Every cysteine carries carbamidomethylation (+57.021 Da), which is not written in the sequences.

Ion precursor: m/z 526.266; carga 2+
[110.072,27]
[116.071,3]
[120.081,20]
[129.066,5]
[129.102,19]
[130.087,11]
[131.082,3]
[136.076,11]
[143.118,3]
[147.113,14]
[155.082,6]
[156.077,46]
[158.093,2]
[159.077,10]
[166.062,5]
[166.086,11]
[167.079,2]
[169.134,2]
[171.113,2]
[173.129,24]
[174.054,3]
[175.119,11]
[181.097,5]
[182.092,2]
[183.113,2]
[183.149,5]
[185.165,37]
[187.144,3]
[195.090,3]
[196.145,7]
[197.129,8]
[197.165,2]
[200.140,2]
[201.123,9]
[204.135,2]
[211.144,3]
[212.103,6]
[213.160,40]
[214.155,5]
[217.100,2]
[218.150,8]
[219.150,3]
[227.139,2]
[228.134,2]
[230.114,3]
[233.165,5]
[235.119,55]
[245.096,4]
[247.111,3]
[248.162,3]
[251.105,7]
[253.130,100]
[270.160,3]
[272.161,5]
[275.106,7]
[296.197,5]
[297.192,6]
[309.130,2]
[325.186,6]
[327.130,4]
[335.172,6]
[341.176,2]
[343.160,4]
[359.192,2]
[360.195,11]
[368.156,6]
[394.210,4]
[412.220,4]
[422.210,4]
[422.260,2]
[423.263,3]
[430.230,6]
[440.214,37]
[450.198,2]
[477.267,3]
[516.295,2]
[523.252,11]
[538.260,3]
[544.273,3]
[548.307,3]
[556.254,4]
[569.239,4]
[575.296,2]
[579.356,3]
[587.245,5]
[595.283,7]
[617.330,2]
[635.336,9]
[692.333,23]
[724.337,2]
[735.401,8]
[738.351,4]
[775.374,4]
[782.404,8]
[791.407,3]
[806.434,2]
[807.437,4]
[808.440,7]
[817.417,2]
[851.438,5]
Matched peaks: 156.077 is y1, 253.130 is y2, 368.156 is y3, 538.260 is y5, 595.283 is y6, 692.333 is y7, 213.160 is b2, 360.195 is b3, 235.119 is y2-H2O, 775.374 is y8-CH4SO, 296.197 is b3-CH4SO, 735.401 is b8-CH4SO, 185.165 is a2, 212.103 is internal PGG, 228.134 is internal GGI, 325.186 is internal PGGI, 343.160 is internal GGID, 440.214 is internal PGGID, 110.072 is imm(H)
ID: LVM(ox)PGGIDPH
Estimated probability: 99%
PTMs: oxidation on M3
Calculated mass: 1050.5168 Da
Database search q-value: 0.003

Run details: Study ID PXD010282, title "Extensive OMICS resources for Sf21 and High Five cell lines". Species in the dataset: Spodoptera frugiperda and Trichoplusia ni. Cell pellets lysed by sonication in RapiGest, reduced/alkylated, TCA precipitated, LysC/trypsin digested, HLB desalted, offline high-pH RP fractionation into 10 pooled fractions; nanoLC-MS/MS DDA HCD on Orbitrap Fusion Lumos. Conditions of this sample: strain: Sf21; material: cells; extract: tryptic peptides, high pH reversed-phase prefractionated; method: MaxQuant Andromeda peak list, HCD FTMS. The peptides come from proteins digested with trypsin. The software merged each recognised isotope cluster into one peak at charge 1.